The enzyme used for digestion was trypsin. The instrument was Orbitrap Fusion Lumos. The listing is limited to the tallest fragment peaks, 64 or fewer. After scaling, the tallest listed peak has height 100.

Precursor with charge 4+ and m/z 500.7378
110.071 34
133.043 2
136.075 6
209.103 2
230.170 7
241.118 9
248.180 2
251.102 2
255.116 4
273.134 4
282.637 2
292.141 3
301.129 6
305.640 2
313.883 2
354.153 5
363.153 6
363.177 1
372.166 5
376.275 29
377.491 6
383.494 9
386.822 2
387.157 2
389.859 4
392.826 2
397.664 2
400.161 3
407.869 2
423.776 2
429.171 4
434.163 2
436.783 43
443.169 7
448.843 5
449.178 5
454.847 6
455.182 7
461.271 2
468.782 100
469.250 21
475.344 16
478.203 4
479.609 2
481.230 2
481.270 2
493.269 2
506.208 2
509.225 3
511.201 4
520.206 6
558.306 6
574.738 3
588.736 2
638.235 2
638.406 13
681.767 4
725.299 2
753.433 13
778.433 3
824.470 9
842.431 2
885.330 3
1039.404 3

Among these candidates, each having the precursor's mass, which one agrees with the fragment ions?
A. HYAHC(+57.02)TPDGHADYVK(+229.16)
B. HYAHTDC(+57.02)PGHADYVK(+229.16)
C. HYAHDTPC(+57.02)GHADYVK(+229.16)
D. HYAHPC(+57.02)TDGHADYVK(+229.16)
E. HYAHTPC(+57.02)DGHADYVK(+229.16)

Answer: B, HYAHTDC(+57.02)PGHADYVK(+229.16). b and y ions matched to peaks: 16 for A, 22 for B, 18 for C, 16 for D and 17 for E.

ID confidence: near certain, 99%
Fragment matches: 110.071 imm H; 133.043 imm C(cam); 136.075 imm Y; 209.103 int. AH; 230.170 intact tag; 255.116 b(4)²⁺; 273.134 a(2); 292.141 int. PGH; 301.129 b(2); 305.640 b(5)²⁺; 354.153 b(3)-H2O; 363.153 b(6)²⁺; 363.177 int. PGHA; 372.166 b(3); 376.275 y(1); 392.826 b(10)³⁺; 434.163 b(7)-H2O²⁺; 443.169 b(7)²⁺; 454.847 b(12)³⁺; 455.182 b(12)³⁺+i; 475.344 y(2); 478.203 int. PGHAD; 481.230 a(4); 481.270 y(6)²⁺; 509.225 b(4); 511.201 b(9)-H2O²⁺; 520.206 b(9)²⁺; 558.306 y(8)²⁺; 588.736 b(10)²⁺; 638.406 y(3); 681.767 b(12)²⁺; 725.299 b(6); 753.433 y(4); 824.470 y(5); 885.330 b(7); 1039.404 b(9)